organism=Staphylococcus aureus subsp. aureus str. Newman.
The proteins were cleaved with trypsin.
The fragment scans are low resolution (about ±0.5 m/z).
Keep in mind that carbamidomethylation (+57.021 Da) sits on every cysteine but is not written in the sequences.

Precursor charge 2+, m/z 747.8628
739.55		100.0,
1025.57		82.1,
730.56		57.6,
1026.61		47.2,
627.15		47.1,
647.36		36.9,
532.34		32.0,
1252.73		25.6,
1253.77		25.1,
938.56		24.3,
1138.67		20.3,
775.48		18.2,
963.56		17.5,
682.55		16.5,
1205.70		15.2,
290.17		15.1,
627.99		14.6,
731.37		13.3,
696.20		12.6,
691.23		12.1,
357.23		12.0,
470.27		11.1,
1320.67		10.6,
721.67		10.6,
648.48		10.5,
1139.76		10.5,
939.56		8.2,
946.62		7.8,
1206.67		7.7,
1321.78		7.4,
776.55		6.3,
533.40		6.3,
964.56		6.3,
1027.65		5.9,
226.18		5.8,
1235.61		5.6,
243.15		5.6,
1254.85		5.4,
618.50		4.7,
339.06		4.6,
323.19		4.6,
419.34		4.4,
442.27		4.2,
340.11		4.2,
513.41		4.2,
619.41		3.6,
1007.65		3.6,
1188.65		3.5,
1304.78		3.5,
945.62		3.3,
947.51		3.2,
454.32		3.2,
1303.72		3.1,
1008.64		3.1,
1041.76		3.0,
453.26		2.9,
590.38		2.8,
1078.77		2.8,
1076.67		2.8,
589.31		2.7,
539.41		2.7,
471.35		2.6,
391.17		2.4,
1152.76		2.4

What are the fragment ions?
- y2, 290.17
- y3, 419.34
- y4, 532.34
- y5, 647.36
- y6, 775.48
- y7, 938.56
- y8, 1025.57
- y8++, 513.41
- y9, 1138.67
- y10, 1252.73
- y10++, 627.15
- y11++, 691.23
- b2, 243.15
- b3, 357.23
- b4, 470.27
- b8, 963.56
- b9, 1076.67
- b10, 1205.70
- b11, 1320.67
- y8-H2O, 1007.65
- y10-NH3, 1235.61
- b2-NH3, 226.18
- b4-NH3, 453.26
- b5-H2O, 539.41
- b8-H2O, 945.62
- b8-NH3, 946.62
- b10-NH3, 1188.65
- b11-NH3, 1303.72
- a4, 442.27
- b4 isotope, 471.35
- y4 isotope, 533.40
- y5 isotope, 648.48
- y6 isotope, 776.55
- y7 isotope, 939.56
- b8-NH3 isotope, 947.51
- b8 isotope, 964.56
- y8 isotope, 1026.61
- y9 isotope, 1139.76
- b10 isotope, 1206.67
- y10 isotope, 1253.77
- b11 isotope, 1321.78

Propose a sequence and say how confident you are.
#1 NQNISYKDLEDR [99%]

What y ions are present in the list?
y2, y3, y4, y5, y6, y7, y8, y9, y10 and y11.

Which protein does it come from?
65 kDa membrane protein (NWMN_1872, A6QIG2), residues 73 to 84.